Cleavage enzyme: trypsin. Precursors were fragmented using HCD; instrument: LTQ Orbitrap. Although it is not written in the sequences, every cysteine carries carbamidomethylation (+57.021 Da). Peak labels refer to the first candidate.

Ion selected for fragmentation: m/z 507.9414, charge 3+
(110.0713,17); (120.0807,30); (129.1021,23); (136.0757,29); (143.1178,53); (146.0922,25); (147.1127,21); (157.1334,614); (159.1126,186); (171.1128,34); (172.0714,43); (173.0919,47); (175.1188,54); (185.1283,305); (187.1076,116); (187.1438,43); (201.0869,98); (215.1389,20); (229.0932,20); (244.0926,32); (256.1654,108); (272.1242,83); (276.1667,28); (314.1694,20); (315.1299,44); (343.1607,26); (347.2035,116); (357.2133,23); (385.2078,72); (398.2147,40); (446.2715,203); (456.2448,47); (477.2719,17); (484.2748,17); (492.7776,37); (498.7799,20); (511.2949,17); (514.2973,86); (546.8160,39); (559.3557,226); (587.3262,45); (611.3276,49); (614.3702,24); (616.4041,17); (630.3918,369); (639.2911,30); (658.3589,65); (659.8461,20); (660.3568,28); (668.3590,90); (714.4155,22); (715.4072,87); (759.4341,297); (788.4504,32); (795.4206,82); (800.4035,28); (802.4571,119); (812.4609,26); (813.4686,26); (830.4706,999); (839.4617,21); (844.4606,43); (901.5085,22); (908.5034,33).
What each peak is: 175.1188 -> y1; 587.3262 -> y5; 658.3589 -> y6; 795.4206 -> y7; 398.2147 -> y7++; 908.5034 -> y8; 511.2949 -> y9++; 546.8160 -> y10++; 668.3590 -> y12++; 187.1076 -> b2; 659.8461 -> y12-NH3++; 159.1126 -> a2; 110.0713 -> imm(H)
Putative IDs:
1. SVNEALLHAGIQNR, probability 0.99
Modified residues: none | Formula: C64H108N22O21 | Calculated mass: 1520.8059 Da | Precursor error: -2.3 ppm | Bond coverage: 8 of 13 | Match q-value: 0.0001 | Stretches of unproven order: S1-V2, N3-E4, G10-N13